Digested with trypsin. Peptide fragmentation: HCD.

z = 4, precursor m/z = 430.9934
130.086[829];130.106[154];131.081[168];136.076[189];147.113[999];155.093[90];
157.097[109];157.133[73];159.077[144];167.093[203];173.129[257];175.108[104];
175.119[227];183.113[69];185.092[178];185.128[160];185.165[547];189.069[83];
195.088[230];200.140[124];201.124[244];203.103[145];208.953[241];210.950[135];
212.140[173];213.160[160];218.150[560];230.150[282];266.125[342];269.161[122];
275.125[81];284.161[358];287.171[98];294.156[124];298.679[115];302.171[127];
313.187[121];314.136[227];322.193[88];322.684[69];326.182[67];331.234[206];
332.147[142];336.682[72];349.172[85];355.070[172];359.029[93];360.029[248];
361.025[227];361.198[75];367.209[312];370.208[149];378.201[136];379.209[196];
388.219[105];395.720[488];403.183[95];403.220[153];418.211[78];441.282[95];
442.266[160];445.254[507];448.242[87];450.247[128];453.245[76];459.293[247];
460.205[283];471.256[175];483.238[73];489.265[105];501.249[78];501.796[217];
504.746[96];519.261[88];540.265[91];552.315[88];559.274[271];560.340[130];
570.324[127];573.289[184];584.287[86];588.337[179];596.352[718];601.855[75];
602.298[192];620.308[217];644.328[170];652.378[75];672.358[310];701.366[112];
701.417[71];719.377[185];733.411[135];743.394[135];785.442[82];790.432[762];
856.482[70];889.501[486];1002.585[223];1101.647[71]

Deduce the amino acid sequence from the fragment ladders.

The precursor ion at m/z 430.9934 carries charge 4+, so its neutral mass is 1719.944 Da.

The y series goes from the C-terminus, and its starting value is water plus a proton (19.018):
y1 147.113: +128.095 = K
y2 218.150: +71.037 = A
y3 331.234: +113.084 = L/I
y4 459.293: +128.059 = Q
y5 596.352: +137.059 = H
y6 733.411: +137.059 = H
y7 790.432: +57.021 = G
y8 889.501: +99.069 = V
y9 1002.585: +113.084 = L/I
y10 1101.647: +99.062 = V
Interval from the last y ion to the full peptide (MH+): 619.30 = a gap, left open

The b ladder begins at 1.007 (a proton) and is read from the N-terminus:
b2 189.069: +188.062 = tentatively G + M, or S + T, order unknown
b4 418.211: +229.142 = tentatively K + T, order unknown
b5 519.261: +101.050 = T
b6 620.308: +101.047 = T
b7 719.377: +99.069 = V

That gives [gap 188.062][gap 229.142]TTVLVGHHQLAK; these steps do not settle the rest. Leu and Ile weigh the same, so both are written L.

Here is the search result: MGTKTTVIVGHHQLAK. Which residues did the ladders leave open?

Gap 188.062 -> MG (188.062)
Gap 229.142 -> TK (229.143)
Total: 1719.945 Da calculated, 1719.944 Da from the precursor.

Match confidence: near certain
Fragment annotation: 130.086 [y1-NH3], 131.081 [int. GT-CO], 147.113 [y1], 157.097 [int. VG], 157.133 [int. LA-CO], 159.077 [int. GT], 167.093 [int. GH-CO], 175.108 [int. TT-CO], 185.092 [int. TT-H2O], 185.128 [int. LA], 185.165 [int. VI-CO], 189.069 [b2], 195.088 [int. GH], 200.140 [y2-H2O], 201.124 [y2-NH3], 203.103 [int. TT], 213.160 [int. VI], 218.150 [y2], 230.150 [y4++], 266.125 [int. HQ], 269.161 [int. GTK-H2O], 275.125 [int. HH], 284.161 [int. TTV-H2O], 287.171 [int. GTK], 294.156 [int. VGH], 298.679 [y5++], 302.171 [int. TTV], 313.187 [int. QLA], 331.234 [y3], 332.147 [int. GHH], 367.209 [y6++], 379.209 [int. HQL], 388.219 [int. GTKT], 395.720 [y7++], 403.183 [int. HHQ], 418.211 [b4], 441.282 [y4-H2O], 442.266 [y4-NH3], 445.254 [y8++], 450.247 [int. HQLA], 459.293 [y4], 460.205 [int. GHHQ], 501.249 [b5-H2O], 501.796 [y9++], 519.261 [b5], 596.352 [y5], 601.855 [y11++], 602.298 [b6-H2O], 620.308 [b6], 652.378 [y12++], 701.366 [b7-H2O], 719.377 [b7], 733.411 [y6], 790.432 [y7], 889.501 [y8], 1002.585 [y9], 1101.647 [y10]